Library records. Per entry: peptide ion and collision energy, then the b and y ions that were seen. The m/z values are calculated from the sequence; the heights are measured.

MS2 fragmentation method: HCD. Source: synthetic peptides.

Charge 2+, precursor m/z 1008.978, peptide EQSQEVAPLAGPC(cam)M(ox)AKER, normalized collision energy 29
175.119 | 3% = y1; 258.108 | 9% = b2; 345.140 | 11% = b3; 473.199 | 3% = b4; 503.294 | 3% = y4; 602.242 | 13% = b5; 623.308 | 8% = y11(2+); 658.826 | 9% = y12(2+)
701.310 | 8% = b6; 708.360 | 3% = y13(2+); 772.347 | 10% = b7; 772.882 | 5% = y14(2+); 880.427 | 12% = y16(2+); 907.412 | 10% = y7; 964.434 | 30% = y8; 1035.471 | 17% = y9
1053.521 | 3% = b10; 1148.555 | 4% = y10; 1245.608 | 100% = y11; 1316.645 | 50% = y12; 1415.713 | 13% = y13; 1672.815 | 3% = y15; 1759.847 | 4% = y16

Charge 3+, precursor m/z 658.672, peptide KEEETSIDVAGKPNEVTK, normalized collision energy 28
147.113 | 24% = y1; 248.160 | 29% = y2; 258.145 | 10% = b2; 344.187 | 6% = y6(2+); 347.229 | 9% = y3; 387.187 | 9% = b3; 408.235 | 7% = y7(2+); 409.201 | 2% = b7(2+)
436.745 | 16% = y8(2+); 466.714 | 16% = b8(2+); 472.264 | 27% = y9(2+); 516.230 | 14% = b4; 521.798 | 65% = y10(2+); 551.767 | 5% = b10(2+); 579.312 | 11% = y11(2+); 617.278 | 9% = b5
635.854 | 7% = y12(2+); 644.325 | 13% = b12(2+); 679.370 | 15% = y13(2+); 687.367 | 100% = y6; 704.310 | 12% = b6; 729.894 | 27% = y14(2+); 794.415 | 28% = y15(2+); 814.394 | 9% = b15(2+)
815.462 | 7% = y7; 817.394 | 12% = b7; 858.936 | 79% = y16(2+); 863.928 | 9% = b16(2+); 872.484 | 49% = y8; 914.452 | 21% = b17(2+); 923.457 | 57% = y17(2+); 932.421 | 56% = b8
943.521 | 33% = y9; 1031.489 | 18% = b9; 1042.589 | 6% = y10; 1102.526 | 14% = b10; 1157.616 | 10% = y11; 1159.548 | 10% = b11

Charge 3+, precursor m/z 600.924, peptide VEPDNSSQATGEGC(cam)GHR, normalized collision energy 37
175.119 | 42% = y1; 229.118 | 59% = b2; 312.178 | 7% = y2; 369.199 | 12% = y3; 386.661 | 10% = y7(2+); 529.230 | 7% = y4; 586.251 | 58% = y5; 680.787 | 8% = y13(2+)
715.294 | 29% = y6; 772.315 | 100% = y7; 786.826 | 20% = y15(2+); 873.363 | 75% = y8; 944.400 | 56% = y9; 1072.459 | 27% = y10; 1159.491 | 22% = y11

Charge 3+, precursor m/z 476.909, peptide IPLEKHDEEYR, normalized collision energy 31
175.119 | 7% = y1; 211.144 | 23% = b2; 324.228 | 1% = b3; 338.182 | 35% = y2; 356.151 | 1% = y5(2+); 424.680 | 40% = y6(2+); 453.271 | 1% = b4; 467.225 | 10% = y3
488.728 | 25% = y7(2+); 553.249 | 37% = y8(2+); 581.366 | 1% = b5; 596.267 | 25% = y4; 609.791 | 79% = y9(2+); 658.318 | 100% = y10(2+); 711.294 | 38% = y5; 848.353 | 50% = y6
976.448 | 14% = y7; 1105.491 | 10% = y8; 1218.575 | 2% = y9

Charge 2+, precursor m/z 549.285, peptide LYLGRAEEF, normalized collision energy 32
166.086 | 12% = y1; 277.155 | 26% = b2; 295.129 | 1% = y2; 390.239 | 1% = b3; 411.211 | 1% = y7(2+); 424.171 | 1% = y3; 466.745 | 1% = b8(2+); 492.743 | 1% = y8(2+)
495.209 | 1% = y4; 603.361 | 1% = b5; 651.310 | 1% = y5; 708.331 | 37% = y6; 803.441 | 8% = b7; 821.415 | 100% = y7; 932.484 | 8% = b8; 984.479 | 23% = y8